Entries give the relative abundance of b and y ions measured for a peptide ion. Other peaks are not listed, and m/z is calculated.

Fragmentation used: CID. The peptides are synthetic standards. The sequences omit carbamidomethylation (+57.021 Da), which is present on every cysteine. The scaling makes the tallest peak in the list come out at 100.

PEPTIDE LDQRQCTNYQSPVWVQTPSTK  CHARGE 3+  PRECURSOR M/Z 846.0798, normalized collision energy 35
335.1925, 2% <y3>
432.2453, 31% <y4>
451.7111, 1% <b7++>
473.7533, 2% <y8++>
508.7325, 3% <b8++>
513.2780, 4% <b4>
523.2875, 2% <y9++>
533.2930, 26% <y5>
571.8138, 65% <y10++>
590.2642, 18% <b9++>
615.3299, 31% <y11++>
641.3365, 6% <b5>
654.2935, 45% <b10++>
661.3515, 47% <y6>
679.3591, 17% <y12++>
697.8095, 70% <b11++>
746.3359, 7% <b12++>
760.4199, 55% <y7>
795.8701, 53% <b13++>
801.3672, 9% <b6>
817.9123, 10% <y14++>
868.4361, 2% <y15++>
888.9097, 42% <b14++>
902.4149, 7% <b7>
938.4440, 43% <b15++>
946.4993, 73% <y8>
948.4515, 11% <y16++>
1002.4733, 29% <b16++>
1012.4807, 2% <y17++>
1016.4578, 17% <b8>
1045.5676, 27% <y9>
1052.9971, 54% <b17++>
1090.5312, 3% <y18++>
1101.5234, 3% <b18++>
1142.6205, 100% <y10>
1145.0394, 14% <b19++>
1154.5605, 2% <y19++>
1179.5211, 17% <b9>
1195.5634, 8% <b20++>
1212.0741, 4% <y20++>
1229.6525, 52% <y11>
1307.5797, 20% <b10>
1357.7111, 8% <y12>
1394.6117, 35% <b11>
1520.7744, 2% <y13>
1590.7329, 3% <b13>

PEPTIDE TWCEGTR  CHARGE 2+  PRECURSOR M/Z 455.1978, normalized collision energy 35
175.1190, 1% <y1>
288.1343, 45% <b2>
311.6343, 1% <y5++>
333.1881, 7% <y3>
404.6740, 7% <y6++>
448.1649, 1% <b3>
462.2307, 8% <y4>
577.2075, 2% <b4>
622.2614, 100% <y5>

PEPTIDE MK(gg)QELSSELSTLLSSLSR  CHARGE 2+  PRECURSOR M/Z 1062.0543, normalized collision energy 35
374.1856, 5% <b2>
375.2350, 8% <y3>
462.2671, 8% <y4>
482.2771, 2% <y9++>
502.2442, 9% <b3>
538.8192, 1% <y10++>
549.2991, 35% <y5>
603.3405, 4% <y11++>
624.3005, 2% <b10++>
631.2868, 9% <b4>
662.3832, 38% <y6>
674.8243, 1% <b11++>
690.3724, 4% <y13++>
731.3663, 1% <b12++>
744.3709, 31% <b5>
775.4672, 34% <y7>
787.9083, 2% <b13++>
811.4358, 5% <y15++>
831.4029, 27% <b6>
874.9404, 3% <b15++>
875.4651, 1% <y16++>
876.5149, 26% <y8>
918.4349, 21% <b7>
931.4824, 3% <b16++>
963.5469, 61% <y9>
974.9984, 5% <b17++>
996.5340, 24% <y17++>
1047.4775, 19% <b8>
1076.6310, 39% <y10>
1160.5616, 33% <b9>
1205.6736, 32% <y11>
1247.5936, 12% <b10>
1292.7056, 59% <y12>
1348.6414, 23% <b11>
1379.7377, 100% <y13>
1461.7253, 18% <b12>
1492.8217, 22% <y14>
1574.8094, 35% <b13>
1621.8643, 23% <y15>
1661.8414, 7% <b14>
1748.8735, 4% <b15>
1749.9229, 23% <y16>
1861.9575, 4% <b16>
1948.9896, 4% <b17>

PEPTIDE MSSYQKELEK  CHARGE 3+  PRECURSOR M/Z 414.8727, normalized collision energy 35
219.0798, 2% <b2>
387.7214, 1% <y6++>
469.1751, 2% <b4>
512.7691, 14% <y8++>
518.2820, 1% <y4>
556.2852, 100% <y9++>

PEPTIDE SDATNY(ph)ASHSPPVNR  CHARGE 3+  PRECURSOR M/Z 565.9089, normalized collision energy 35
175.1190, 5% <y1>
203.0663, 10% <b2>
243.1452, 3% <y4++>
274.1034, 10% <b3>
289.1619, 2% <y2>
291.6715, 9% <y5++>
335.1876, 4% <y6++>
375.1510, 8% <b4>
388.2303, 2% <y3>
403.7170, 3% <y7++>
447.2330, 5% <y8++>
482.7516, 18% <y9++>
485.2831, 19% <y4>
489.1940, 3% <b5>
514.1795, 10% <b9++>
557.6955, 100% <b10++>
582.3358, 19% <y5>
604.2664, 18% <y10++>
606.2219, 3% <b11++>
654.7482, 2% <b12++>
661.2879, 72% <y11++>
669.3679, 8% <y6>
704.2825, 11% <b13++>
711.8117, 77% <y12++>
732.2236, 3% <b6>
747.3303, 92% <y13++>
761.3040, 3% <b14++>
803.2607, 2% <b7>
804.8438, 4% <y14++>
806.4268, 1% <y7>
890.2928, 1% <b8>
1027.3517, 1% <b9>
1114.3837, 2% <b10>

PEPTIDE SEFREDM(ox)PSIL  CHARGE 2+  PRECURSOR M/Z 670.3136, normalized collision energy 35
245.1860, 4% <y2>
429.2708, 38% <y4>
456.1818, 1% <b7++>
504.7082, 3% <b8++>
520.2514, 3% <b4>
548.2242, 16% <b9++>
562.2762, 3% <y9++>
576.3062, 4% <y5>
604.7662, 100% <b10++>
649.2940, 1% <b5>
764.3210, 7% <b6>
911.3564, 57% <b7>
976.4768, 1% <y8>
1095.4412, 10% <b9>
1123.5452, 2% <y9>
1208.5253, 2% <b10>

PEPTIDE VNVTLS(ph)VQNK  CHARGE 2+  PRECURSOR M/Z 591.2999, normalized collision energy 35
214.1186, 8% <b2>
261.1557, 3% <y2>
313.1870, 7% <b3>
328.1442, 2% <y5++>
389.2143, 5% <y3>
414.2347, 4% <b4>
435.2101, 1% <y7++>
484.7443, 2% <y8++>
488.2827, 14% <y4>
527.3188, 7% <b5>
541.7657, 100% <y9++>
655.2811, 8% <y5>
768.3652, 6% <y6>
793.3856, 1% <b7>
869.4128, 14% <y7>
921.4442, 2% <b8>
968.4813, 8% <y8>
1035.4871, 1% <b9>

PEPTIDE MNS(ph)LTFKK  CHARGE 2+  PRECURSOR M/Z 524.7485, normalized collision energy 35
147.1128, 1% <y1>
246.0907, 100% <b2>
262.1656, 5% <y4++>
275.2078, 36% <y2>
402.2068, 41% <y6++>
413.0891, 38% <b3>
422.2762, 54% <y3>
451.6957, 15% <b7++>
459.2282, 57% <y7++>
627.2208, 15% <b5>
636.4079, 87% <y5>
774.2892, 10% <b6>
803.4063, 92% <y6>
902.3842, 40% <b7>
917.4492, 35% <y7>